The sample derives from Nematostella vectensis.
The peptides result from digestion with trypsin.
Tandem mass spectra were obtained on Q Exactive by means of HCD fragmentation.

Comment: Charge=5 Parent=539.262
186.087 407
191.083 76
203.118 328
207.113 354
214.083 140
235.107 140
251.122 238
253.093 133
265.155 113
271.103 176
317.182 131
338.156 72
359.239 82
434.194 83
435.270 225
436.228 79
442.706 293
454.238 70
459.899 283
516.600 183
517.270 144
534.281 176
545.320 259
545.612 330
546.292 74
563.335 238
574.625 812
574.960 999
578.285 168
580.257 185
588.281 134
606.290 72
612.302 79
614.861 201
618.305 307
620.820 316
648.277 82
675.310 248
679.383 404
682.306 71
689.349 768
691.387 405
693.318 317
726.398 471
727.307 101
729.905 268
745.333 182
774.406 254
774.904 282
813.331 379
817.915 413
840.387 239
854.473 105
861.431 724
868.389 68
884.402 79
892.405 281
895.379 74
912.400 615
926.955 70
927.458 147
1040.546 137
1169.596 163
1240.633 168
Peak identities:
m/z 435.270: y3
m/z 563.335: y4
m/z 726.398: y5
m/z 1040.546: y8
m/z 1169.596: y9
m/z 1240.633: y10
m/z 620.820: y10(2+)
m/z 689.349: y11(2+)
m/z 459.899: y11(3+)
m/z 774.406: y13(2+)
m/z 516.600: y13(3+)
m/z 817.915: y14(2+)
m/z 545.612: y14(3+)
m/z 861.431: y15(2+)
m/z 574.625: y15(3+)
m/z 926.955: y16(2+)
m/z 618.305: y16(3+)
m/z 606.290: b5
m/z 693.318: b6
m/z 840.387: b7
m/z 545.320: y4-H2O
m/z 612.302: y10-NH3(2+)
m/z 588.281: b5-H2O
m/z 675.310: b6-H2O
m/z 338.156: b6-H2O(2+)
m/z 207.113: SF-CO internal
m/z 235.107: SF internal
m/z 574.960: y15(3+) iso1
m/z 774.904: y13(2+) iso1
m/z 927.458: y16(2+) iso1
Candidate sequences:
  NKDFTSFMSSGIHAEGEKYQFLR, probability 0.99
Molecular formula: C120H178N32O37S; Calculated monoisotopic mass: 2691.2751 Da; Explained intensity: 59%; Bonds covered: 13 of 22; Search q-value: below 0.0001; Protein match: Profilin (NEMVEDRAFT_v1g246711, A7SQ65); Organism: Nematostella vectensis; Precursor neutral mass: 2691.274 Da; Order not shown by the fragments: N1-T5, G11-I12, G16-K18, F21-R23